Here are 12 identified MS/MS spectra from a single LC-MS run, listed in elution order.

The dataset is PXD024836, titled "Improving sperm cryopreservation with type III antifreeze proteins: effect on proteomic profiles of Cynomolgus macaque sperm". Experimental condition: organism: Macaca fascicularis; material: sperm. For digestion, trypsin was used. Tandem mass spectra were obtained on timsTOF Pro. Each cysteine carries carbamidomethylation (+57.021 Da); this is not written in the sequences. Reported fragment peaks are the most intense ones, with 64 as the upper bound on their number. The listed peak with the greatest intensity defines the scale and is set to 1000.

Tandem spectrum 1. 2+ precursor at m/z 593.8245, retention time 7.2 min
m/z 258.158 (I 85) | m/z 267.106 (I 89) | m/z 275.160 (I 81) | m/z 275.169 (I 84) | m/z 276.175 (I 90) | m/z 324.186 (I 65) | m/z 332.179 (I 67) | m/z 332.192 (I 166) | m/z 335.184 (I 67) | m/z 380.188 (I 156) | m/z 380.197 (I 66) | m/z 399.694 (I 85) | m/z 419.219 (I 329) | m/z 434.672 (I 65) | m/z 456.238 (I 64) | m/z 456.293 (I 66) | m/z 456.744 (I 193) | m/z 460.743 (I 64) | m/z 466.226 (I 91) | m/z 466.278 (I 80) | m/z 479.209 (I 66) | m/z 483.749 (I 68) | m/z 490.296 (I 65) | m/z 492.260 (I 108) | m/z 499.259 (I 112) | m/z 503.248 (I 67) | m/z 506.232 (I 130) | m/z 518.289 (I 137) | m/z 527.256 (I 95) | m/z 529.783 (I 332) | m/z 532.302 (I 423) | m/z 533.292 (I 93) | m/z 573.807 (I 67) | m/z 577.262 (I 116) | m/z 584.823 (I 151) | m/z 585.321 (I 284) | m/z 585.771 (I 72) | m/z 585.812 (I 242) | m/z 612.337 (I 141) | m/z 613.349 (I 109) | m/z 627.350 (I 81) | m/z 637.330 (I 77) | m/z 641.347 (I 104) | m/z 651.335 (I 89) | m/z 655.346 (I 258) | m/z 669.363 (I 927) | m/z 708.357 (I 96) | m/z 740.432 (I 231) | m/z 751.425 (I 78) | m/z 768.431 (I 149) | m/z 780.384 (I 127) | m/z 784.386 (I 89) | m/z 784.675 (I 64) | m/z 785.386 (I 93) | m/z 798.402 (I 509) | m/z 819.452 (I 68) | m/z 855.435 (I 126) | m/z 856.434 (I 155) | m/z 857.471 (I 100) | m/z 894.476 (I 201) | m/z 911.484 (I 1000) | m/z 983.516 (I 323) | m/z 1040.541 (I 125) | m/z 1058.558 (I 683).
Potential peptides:
1) KFLEHLSGAGK (secure)
Annotation:
mz,ion
911.484,y9+
669.363,y7+
1058.558,y10+
798.402,y8+
532.302,y6+
529.783,y10++
419.219,y5+
983.516,b9+
585.321,precursor-NH3++
655.346,b5+
740.432,a6+
894.476,b8-H2O+
456.744,b8++
332.192,y4+
380.188,int. LEH
584.823,precursor-H2O++
768.431,b6+
518.289,b4+
780.384,y8-H2O+
1040.541,b10+
492.260,b9++
527.256,int. FLEH
267.106,int. EH
258.158,b2-H2O+
275.169,y3+
627.350,a5+
637.330,b5-H2O+
483.749,b9-NH3++
335.184,y7++
490.296,a4+
456.238,y9++

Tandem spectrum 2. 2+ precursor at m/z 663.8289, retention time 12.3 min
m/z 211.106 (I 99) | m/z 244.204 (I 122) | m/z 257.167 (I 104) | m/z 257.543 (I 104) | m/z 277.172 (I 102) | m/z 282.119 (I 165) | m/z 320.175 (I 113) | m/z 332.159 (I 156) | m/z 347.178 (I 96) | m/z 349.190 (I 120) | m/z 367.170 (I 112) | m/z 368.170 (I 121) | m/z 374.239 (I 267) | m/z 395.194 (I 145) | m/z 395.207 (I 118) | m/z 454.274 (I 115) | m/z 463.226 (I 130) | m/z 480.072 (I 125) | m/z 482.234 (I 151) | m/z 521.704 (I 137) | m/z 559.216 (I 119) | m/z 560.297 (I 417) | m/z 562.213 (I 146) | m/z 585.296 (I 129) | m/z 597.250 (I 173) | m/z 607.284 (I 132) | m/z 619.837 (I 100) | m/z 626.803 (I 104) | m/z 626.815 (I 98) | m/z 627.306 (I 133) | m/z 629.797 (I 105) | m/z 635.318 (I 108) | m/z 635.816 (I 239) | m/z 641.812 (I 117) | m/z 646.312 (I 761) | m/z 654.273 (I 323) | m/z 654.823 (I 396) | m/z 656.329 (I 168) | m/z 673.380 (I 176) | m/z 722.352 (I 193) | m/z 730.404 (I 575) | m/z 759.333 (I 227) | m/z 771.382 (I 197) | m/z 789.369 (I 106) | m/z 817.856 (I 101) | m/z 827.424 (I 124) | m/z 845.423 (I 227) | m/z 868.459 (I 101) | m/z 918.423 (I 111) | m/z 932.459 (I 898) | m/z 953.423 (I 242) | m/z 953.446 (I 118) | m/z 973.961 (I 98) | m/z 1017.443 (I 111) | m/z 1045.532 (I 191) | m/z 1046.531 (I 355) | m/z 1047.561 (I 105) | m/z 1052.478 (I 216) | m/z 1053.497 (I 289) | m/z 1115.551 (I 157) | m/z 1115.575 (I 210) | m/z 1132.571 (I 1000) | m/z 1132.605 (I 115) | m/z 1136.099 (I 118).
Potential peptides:
1) GHSLSDGLGEVQK (secure)
Annotation:
mz,ion
1132.571,y11+
932.459,y9+
730.404,y7+
560.297,y5+
654.823,precursor-H2O++
654.273,b7+
374.239,y3+
953.423,b10+
845.423,y8+
1052.478,b11+
1045.532,y10+
673.380,y6+
597.250,b6+
282.119,b3+
1115.551,y11-NH3+
482.234,b5+
827.424,y8-H2O+
395.207,b4+
635.318,y12++
626.815,y12-NH3++

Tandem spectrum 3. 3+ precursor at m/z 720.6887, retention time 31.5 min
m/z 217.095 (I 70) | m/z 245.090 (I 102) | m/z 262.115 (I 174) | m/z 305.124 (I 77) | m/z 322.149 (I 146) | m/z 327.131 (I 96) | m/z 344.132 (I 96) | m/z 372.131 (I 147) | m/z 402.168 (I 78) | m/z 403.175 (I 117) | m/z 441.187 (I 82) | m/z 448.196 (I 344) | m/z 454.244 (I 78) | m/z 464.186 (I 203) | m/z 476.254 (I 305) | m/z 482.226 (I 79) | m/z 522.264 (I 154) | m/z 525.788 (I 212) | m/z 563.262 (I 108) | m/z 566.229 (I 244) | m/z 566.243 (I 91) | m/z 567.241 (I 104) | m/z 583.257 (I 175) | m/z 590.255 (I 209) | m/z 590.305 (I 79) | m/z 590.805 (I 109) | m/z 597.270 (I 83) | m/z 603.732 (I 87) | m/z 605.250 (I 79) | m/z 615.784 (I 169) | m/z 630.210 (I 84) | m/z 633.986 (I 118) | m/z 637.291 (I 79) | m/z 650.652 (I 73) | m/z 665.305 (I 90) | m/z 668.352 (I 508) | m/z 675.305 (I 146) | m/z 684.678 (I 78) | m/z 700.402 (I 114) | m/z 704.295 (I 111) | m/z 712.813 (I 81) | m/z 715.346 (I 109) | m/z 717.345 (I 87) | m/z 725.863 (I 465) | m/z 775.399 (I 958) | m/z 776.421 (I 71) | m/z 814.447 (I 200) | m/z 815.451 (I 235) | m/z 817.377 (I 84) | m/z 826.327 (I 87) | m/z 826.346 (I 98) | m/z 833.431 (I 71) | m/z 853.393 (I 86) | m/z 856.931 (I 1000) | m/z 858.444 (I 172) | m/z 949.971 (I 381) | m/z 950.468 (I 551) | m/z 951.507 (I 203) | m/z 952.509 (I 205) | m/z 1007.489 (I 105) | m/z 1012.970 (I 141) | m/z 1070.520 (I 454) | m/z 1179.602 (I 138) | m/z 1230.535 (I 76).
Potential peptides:
1) FNWYVDGVEVHNAQTKPR (secure)
Annotation:
mz,ion
856.931,y15++
775.399,y14++
950.468,y16++ iso1
668.352,y12++
725.863,y13++
949.971,y16++
448.196,b3+
476.254,y8++
525.788,y9++
952.509,y8+ iso1
464.186,int. NWY
951.507,y8+
814.447,y7+
262.115,b2+
1179.602,y10+
700.402,y6+
590.805,y10++ iso1
245.090,b2-NH3+
717.345,y13-NH3++
590.305,y10++

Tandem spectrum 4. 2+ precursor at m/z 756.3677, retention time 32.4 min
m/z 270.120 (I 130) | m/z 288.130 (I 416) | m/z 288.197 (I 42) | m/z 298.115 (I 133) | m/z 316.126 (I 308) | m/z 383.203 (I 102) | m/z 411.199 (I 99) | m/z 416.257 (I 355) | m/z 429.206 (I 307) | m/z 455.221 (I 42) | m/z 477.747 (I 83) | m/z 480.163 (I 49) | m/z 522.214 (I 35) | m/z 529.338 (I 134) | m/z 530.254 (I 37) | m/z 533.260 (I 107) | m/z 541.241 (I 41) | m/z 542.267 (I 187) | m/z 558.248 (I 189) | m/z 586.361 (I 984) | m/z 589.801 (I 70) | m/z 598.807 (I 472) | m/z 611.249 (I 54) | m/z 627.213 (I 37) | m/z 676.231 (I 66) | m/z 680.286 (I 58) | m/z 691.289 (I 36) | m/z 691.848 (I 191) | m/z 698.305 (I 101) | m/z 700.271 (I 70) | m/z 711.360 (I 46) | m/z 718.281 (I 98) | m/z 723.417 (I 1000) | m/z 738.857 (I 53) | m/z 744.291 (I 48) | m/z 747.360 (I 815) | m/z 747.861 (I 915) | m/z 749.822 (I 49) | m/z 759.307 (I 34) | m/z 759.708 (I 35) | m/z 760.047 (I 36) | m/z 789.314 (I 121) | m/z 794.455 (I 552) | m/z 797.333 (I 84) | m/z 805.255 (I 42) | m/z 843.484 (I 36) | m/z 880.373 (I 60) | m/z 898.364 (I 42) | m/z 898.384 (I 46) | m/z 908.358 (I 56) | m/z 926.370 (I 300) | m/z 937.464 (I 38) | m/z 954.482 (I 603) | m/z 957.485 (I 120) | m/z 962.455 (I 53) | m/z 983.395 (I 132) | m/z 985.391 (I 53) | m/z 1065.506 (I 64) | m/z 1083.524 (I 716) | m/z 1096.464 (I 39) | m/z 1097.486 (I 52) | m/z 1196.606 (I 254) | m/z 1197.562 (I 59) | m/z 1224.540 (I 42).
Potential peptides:
1) EWIECAHGIGAIR (secure)
Annotation:
mz,ion
723.417,y7+
586.361,y6+
747.861,precursor-NH3++
747.360,precursor-H2O++
1083.524,y10+
954.482,y9+
794.455,y8+
598.807,y11++
288.130,a2+
416.257,y4+
316.126,b2+
429.206,b3+
926.370,b7+
1196.606,y11+
691.848,y12++
558.248,b4+
542.267,y10++
529.338,y5+
298.115,b2-H2O+
983.395,b8+
789.314,b6+
533.260,y10-H2O++
411.199,b3-H2O+
718.281,b5+
477.747,y9++
589.801,y11-H2O++
700.271,b5-H2O+
1065.506,y10-H2O+
908.358,b7-H2O+
1224.540,b11+
288.197,y2+
1096.464,b9+
937.464,y9-NH3+
530.254,a4+

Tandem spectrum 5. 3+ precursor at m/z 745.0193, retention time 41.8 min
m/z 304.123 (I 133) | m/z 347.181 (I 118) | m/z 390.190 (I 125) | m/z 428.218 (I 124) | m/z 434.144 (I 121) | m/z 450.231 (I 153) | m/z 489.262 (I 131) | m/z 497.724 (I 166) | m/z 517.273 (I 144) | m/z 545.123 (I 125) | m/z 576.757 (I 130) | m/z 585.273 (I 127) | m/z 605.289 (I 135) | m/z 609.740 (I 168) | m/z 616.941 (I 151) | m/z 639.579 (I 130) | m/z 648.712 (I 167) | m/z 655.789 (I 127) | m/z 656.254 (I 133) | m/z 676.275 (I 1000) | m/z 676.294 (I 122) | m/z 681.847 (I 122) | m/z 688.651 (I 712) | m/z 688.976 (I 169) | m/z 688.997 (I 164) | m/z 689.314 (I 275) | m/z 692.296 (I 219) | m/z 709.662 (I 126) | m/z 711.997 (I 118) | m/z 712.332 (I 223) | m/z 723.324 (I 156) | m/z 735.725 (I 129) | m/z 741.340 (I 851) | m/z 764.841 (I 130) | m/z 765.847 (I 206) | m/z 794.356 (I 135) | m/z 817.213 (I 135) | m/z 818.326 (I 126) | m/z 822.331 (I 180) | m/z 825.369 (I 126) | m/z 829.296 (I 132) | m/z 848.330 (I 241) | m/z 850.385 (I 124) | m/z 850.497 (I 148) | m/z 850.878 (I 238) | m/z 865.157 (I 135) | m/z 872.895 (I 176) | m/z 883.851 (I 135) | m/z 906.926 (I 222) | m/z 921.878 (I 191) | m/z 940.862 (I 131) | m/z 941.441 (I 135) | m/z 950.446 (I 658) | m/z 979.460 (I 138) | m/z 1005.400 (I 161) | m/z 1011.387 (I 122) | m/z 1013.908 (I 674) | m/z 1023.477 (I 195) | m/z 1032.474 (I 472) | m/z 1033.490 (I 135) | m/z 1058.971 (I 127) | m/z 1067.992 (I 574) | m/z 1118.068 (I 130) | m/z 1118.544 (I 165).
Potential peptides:
1) VAYSLNGHEFNFIHDVNEK (probable)
Annotation:
mz,ion
741.340,y6+
950.446,y16++
712.332,y18+++ iso1
906.926,y15++
1023.477,y17-NH3++
872.895,b15++
723.324,y6-H2O+
979.460,b17++
941.441,y16-H2O++
489.262,y4+
764.841,y12++
1058.971,y18-NH3++
825.369,b8-NH3+
390.190,y3+
850.385,y14++
711.997,y18+++

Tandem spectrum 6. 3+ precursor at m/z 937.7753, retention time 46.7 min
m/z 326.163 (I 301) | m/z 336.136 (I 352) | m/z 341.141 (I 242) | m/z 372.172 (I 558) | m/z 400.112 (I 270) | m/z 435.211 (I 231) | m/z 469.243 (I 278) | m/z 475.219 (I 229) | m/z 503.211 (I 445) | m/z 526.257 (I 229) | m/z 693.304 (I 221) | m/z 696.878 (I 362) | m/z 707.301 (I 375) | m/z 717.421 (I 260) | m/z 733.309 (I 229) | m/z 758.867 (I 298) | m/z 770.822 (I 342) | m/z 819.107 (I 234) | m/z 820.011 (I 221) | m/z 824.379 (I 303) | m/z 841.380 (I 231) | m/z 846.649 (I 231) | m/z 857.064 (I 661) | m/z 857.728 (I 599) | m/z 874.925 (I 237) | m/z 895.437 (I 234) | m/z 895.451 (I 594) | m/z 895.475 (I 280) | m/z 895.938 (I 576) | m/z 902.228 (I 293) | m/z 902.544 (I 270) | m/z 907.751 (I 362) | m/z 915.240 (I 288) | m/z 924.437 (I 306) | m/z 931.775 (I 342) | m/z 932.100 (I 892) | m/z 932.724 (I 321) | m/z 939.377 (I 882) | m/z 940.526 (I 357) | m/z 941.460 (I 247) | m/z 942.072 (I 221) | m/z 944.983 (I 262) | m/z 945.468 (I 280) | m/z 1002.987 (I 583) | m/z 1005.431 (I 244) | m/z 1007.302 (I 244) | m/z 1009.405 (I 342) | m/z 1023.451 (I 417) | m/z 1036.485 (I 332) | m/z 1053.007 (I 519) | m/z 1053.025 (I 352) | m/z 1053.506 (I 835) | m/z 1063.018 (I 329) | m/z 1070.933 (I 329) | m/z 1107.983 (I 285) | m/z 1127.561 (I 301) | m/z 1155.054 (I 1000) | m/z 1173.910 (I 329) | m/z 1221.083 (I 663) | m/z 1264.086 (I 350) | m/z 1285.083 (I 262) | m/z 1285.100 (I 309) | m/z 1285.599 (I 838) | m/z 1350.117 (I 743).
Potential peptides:
1) LEEMGFTDVGPENKPVSLQETYEAK (probable)
Annotation:
mz,ion
1155.054,y21++
932.100,precursor-NH3+++
1285.599,y23++ iso1
857.064,y23+++
895.451,y16++
372.172,b3+
503.211,b4+
707.301,b6+
696.878,y12++
336.136,int. MGF
1053.025,y19++
931.775,precursor-H2O+++
1036.485,b19++
1285.100,y23++
944.983,y17++
341.141,int. PEN
475.219,a4+
526.257,y9-NH3++

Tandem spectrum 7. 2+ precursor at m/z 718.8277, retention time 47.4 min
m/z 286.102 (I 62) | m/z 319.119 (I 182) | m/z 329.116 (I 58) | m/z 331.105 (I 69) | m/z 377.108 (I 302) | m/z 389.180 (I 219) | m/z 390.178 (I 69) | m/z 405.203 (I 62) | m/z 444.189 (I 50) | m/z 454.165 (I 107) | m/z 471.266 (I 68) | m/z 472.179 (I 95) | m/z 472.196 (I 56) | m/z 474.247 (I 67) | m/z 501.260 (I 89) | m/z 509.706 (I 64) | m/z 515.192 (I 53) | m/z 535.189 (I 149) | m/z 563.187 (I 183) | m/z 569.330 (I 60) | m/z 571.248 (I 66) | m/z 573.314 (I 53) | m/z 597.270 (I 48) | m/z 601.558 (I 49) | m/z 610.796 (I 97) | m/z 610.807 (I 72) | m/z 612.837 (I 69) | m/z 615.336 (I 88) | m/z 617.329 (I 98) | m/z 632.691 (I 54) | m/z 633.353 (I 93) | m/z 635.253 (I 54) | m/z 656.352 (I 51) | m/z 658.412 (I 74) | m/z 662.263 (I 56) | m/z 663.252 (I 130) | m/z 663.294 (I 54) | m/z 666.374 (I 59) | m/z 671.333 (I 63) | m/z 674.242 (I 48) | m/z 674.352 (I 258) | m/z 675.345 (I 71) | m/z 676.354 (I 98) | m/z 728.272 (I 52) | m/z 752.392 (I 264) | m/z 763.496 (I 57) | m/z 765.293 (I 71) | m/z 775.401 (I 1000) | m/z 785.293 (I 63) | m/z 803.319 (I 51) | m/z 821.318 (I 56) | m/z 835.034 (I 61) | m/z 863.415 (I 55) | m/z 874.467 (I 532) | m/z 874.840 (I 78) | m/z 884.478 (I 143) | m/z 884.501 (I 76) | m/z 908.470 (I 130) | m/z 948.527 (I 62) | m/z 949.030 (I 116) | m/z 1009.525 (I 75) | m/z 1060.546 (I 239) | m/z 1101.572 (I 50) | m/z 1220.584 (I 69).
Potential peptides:
1) TDCWVTGWGNIK (secure)
Annotation:
mz,ion
775.401,y7+
874.467,y8+
377.108,b3+
674.352,y6+
1060.546,y9+
563.187,b4+
535.189,a4+
617.329,y5+
610.796,y10++
1220.584,y10+
662.263,b5+

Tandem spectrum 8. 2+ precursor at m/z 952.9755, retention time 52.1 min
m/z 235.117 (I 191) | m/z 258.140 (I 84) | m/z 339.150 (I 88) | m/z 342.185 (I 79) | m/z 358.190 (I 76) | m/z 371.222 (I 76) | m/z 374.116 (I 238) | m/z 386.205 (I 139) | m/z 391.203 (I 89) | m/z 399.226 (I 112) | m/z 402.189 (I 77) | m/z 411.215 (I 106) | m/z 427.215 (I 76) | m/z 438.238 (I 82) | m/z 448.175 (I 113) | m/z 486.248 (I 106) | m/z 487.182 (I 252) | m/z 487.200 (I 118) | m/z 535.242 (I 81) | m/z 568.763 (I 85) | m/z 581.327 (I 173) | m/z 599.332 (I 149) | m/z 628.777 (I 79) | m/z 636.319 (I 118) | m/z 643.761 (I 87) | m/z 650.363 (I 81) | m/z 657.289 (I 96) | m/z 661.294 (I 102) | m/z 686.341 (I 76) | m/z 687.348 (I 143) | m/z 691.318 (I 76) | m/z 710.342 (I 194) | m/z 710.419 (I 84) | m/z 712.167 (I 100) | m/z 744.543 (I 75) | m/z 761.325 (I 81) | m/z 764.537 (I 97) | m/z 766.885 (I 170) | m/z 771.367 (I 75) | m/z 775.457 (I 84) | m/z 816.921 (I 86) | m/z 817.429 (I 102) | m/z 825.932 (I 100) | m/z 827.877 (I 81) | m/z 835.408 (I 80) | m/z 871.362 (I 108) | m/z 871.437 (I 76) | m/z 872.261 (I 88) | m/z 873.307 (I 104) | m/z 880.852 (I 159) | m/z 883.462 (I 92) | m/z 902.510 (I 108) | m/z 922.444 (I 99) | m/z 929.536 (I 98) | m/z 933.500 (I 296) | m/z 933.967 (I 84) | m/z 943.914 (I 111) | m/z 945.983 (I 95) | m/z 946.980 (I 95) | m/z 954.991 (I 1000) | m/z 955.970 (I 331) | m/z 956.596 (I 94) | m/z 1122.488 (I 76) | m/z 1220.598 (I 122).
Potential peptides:
1) TPTVSISCLELSNNLEK (probable)
Annotation:
mz,ion
581.327,b6-H2O+
599.332,b6+
399.226,b4+
486.248,b5+
817.429,y7+
258.140,y2-H2O+
371.222,y3-H2O+
686.341,y6-H2O+

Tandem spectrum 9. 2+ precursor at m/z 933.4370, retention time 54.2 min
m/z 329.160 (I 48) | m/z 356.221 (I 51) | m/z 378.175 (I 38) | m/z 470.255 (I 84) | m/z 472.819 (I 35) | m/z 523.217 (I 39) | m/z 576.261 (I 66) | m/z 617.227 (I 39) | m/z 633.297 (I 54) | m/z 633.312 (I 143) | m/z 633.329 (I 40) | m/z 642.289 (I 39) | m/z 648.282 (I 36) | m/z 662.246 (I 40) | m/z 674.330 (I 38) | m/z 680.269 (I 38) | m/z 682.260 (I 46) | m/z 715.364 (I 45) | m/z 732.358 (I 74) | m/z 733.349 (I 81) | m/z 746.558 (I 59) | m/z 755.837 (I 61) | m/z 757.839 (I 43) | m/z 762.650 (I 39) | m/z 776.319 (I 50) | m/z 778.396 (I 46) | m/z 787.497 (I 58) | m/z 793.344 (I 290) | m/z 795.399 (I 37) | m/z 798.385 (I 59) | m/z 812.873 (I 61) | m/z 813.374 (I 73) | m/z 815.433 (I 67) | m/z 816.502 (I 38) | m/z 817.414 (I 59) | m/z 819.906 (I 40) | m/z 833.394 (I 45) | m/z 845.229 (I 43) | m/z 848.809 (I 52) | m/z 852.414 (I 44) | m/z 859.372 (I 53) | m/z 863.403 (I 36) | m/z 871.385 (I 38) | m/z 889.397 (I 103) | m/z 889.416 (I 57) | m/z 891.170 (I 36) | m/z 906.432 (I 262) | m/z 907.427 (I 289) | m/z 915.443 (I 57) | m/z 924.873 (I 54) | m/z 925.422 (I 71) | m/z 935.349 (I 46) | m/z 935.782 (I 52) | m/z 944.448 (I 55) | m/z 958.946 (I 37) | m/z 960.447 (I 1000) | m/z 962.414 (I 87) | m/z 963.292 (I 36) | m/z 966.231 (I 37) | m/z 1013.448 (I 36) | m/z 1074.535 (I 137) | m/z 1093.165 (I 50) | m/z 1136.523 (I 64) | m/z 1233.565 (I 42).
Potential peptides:
1) LELNYCIPMGVQTGDR (probable)
Annotation:
mz,ion
960.447,y9+
793.344,b6+
906.432,b7+
470.255,b4+
732.358,y7+
576.261,y5+
755.837,y13++
889.416,b7-NH3+
356.221,b3+
776.319,b6-NH3+
329.160,y3-H2O+
1233.565,y11+
633.329,b5+
863.403,y8+

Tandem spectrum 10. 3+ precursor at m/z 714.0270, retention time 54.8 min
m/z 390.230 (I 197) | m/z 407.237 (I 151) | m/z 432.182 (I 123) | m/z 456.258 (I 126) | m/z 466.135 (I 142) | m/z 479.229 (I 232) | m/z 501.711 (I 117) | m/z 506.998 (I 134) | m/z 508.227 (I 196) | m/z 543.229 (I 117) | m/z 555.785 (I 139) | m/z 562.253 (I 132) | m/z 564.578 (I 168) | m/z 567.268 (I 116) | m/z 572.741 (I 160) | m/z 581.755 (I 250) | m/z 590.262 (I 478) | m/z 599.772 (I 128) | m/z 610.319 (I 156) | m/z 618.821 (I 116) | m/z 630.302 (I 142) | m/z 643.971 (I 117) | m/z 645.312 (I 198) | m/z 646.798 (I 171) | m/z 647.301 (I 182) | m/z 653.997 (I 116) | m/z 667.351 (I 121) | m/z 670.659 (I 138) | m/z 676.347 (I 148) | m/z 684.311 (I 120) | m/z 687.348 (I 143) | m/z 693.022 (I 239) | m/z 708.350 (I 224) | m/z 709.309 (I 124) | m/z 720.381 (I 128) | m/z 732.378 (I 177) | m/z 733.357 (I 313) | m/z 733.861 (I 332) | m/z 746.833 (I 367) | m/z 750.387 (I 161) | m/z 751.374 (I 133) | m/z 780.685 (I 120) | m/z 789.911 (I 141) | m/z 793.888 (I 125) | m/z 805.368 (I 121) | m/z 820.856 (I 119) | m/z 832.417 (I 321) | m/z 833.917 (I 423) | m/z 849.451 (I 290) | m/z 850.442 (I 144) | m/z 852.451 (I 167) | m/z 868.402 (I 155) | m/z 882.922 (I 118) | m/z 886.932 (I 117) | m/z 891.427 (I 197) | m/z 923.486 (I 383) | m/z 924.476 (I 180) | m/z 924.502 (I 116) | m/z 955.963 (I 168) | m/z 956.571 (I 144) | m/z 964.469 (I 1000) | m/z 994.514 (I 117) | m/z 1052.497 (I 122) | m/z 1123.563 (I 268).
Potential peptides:
1) IVFDSIDNLEAAPHDIGSVK (probable)
Annotation:
mz,ion
964.469,y18++
923.486,y9+
733.861,y14++ iso1
733.357,y14++
1123.563,y11+
708.350,precursor-NH3+++
390.230,y4+
955.963,y18-NH3++
852.451,y8+
610.319,y12-NH3++
789.911,y15++
667.351,y13-NH3++
994.514,y10+
618.821,y12++

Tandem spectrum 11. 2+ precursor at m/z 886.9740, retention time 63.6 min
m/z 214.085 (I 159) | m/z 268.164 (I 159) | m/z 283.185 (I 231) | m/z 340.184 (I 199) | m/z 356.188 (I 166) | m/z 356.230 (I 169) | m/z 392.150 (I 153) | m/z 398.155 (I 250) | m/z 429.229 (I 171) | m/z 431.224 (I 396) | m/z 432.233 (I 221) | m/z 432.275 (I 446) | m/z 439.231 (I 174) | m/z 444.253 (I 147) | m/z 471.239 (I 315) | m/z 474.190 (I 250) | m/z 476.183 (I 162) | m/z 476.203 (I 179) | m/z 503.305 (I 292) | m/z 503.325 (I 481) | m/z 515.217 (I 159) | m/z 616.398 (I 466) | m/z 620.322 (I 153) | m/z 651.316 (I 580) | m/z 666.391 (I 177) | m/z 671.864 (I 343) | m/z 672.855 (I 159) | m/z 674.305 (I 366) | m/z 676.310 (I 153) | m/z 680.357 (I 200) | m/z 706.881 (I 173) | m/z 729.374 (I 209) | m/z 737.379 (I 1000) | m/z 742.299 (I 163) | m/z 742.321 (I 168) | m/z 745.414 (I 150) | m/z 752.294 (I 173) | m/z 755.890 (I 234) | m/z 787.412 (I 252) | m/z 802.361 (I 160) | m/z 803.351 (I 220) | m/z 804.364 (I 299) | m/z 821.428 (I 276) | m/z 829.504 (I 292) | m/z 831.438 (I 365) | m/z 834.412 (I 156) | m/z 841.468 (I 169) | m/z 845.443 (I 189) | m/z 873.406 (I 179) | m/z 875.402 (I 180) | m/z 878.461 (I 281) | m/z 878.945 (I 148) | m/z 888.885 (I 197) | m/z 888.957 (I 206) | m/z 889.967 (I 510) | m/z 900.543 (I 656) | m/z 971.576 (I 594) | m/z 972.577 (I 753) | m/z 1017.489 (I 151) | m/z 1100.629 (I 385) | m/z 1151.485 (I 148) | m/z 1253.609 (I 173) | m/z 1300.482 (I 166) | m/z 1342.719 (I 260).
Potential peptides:
1) ISVMGGEQAANVLATIAK (secure)
Annotation:
mz,ion
737.379,y15++
900.543,y9+
971.576,y10+
503.325,y5+
616.398,y6+
432.275,y4+
431.224,b4+
674.305,b7+
671.864,y14++
829.504,y8+
878.461,precursor-NH3++
821.428,y17-H2O++
1342.719,y14+
873.406,b9+
1253.609,b13-NH3+
356.188,int. AANV
802.361,b8+

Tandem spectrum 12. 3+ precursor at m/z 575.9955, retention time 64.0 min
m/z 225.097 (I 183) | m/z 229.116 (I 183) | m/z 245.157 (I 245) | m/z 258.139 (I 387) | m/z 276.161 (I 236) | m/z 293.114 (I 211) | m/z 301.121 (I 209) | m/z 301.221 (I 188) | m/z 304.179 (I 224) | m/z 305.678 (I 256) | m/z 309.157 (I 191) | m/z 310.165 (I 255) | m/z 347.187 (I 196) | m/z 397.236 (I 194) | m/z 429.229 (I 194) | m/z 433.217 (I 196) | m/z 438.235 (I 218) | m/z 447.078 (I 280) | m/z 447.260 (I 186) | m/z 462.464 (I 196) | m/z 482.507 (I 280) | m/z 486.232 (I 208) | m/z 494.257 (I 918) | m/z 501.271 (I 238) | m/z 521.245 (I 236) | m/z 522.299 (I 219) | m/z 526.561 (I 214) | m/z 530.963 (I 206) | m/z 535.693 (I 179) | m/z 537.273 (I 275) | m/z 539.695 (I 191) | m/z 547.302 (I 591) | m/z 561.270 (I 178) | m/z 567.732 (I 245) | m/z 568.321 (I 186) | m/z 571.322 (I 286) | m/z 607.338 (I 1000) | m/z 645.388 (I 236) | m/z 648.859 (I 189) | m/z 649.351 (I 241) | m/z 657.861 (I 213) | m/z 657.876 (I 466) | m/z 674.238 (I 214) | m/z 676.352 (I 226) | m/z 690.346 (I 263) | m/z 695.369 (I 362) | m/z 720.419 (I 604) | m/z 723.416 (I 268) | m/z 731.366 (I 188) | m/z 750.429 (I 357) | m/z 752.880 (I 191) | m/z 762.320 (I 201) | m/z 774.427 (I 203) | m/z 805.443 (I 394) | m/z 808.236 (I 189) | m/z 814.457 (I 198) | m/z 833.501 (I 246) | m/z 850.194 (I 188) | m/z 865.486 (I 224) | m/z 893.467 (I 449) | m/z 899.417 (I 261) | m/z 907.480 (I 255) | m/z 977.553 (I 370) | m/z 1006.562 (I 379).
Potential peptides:
1) VQALHSLGSLLIFAEK (probable)
Annotation:
mz,ion
607.338,y5+
494.257,y4+
720.419,y6+
657.876,y12++
893.467,b9+
805.443,y15-NH3++
258.139,y2-H2O+
1006.562,b10+
977.553,y9+
310.165,b6-NH3++
833.501,y7+
649.351,y12-NH3++
304.179,y5++
438.235,b9-H2O++
347.187,y3+
648.859,y12-H2O++